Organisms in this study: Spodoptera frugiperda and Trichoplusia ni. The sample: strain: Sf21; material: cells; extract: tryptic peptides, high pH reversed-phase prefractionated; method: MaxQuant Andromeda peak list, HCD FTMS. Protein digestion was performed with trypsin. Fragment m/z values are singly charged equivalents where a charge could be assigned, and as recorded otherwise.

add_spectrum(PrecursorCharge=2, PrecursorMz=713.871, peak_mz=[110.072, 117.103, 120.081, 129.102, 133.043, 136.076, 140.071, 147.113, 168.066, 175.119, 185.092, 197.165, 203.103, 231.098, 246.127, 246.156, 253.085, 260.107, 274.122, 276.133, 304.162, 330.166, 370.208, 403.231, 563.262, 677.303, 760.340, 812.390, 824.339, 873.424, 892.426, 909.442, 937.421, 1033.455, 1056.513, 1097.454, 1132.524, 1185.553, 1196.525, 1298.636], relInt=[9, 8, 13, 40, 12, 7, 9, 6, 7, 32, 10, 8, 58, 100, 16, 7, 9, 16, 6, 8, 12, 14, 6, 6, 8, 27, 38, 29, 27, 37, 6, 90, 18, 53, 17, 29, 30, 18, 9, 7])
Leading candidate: KIEFPPPNEEAR
Confidence in the match: 99%
Formula: C64H99N17O20; Calculated mass: 1425.7252 Da; Intensity explained: 25%; Cleavages seen: 7 of 11; Neutral mass: 1425.727 Da
Identified fragments:
  175.119 y1 +R
  246.156 y2 +A
  812.390 y7
  909.442 y8 +P
  1056.513 y9 +F
  1185.553 y10 +E
  1298.636 y11 +I
  120.081 immonium F